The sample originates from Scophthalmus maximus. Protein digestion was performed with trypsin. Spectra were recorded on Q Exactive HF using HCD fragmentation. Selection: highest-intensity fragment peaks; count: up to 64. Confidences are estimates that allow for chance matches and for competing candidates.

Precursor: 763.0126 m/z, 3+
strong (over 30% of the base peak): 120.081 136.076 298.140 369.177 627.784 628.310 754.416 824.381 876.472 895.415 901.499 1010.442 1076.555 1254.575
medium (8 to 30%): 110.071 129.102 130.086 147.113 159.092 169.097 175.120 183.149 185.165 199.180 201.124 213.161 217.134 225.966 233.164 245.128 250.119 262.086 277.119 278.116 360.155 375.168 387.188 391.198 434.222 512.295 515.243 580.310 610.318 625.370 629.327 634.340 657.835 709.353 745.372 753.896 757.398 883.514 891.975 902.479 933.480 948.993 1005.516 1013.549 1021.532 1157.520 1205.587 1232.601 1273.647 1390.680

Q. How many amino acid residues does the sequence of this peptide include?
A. 19 residues.

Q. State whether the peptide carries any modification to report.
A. Yes: acetylation on the N-terminus.

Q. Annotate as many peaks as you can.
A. y1 +R at 175.12, y4 +YIE at 580.31, y5 +E at 709.35, y6 +D at 824.38, y7 +A at 895.42, y8 +D at 1010.44, y9 +F at 1157.52, y10 +P at 1254.58, y10 2+ at 627.78, b4 at 387.19, b5 +Q at 515.24, b3-H2O at 298.14, b4-H2O at 369.18, b6-H2O at 610.32, b7-H2O at 757.40, internal-PFD at 360.16, imm. F at 120.08, imm. Y at 136.08

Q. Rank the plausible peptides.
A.
1. (ac)-ATTAQLFEEPFDADEYIER (prob. 90%)

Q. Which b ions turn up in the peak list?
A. b4 and b5.

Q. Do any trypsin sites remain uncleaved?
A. Count: 0.

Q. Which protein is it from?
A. Exocyst complex component 5 (EXOC5, A0A8D3D3J0), residues 2 to 20; it is shared, with other genes numbering 1.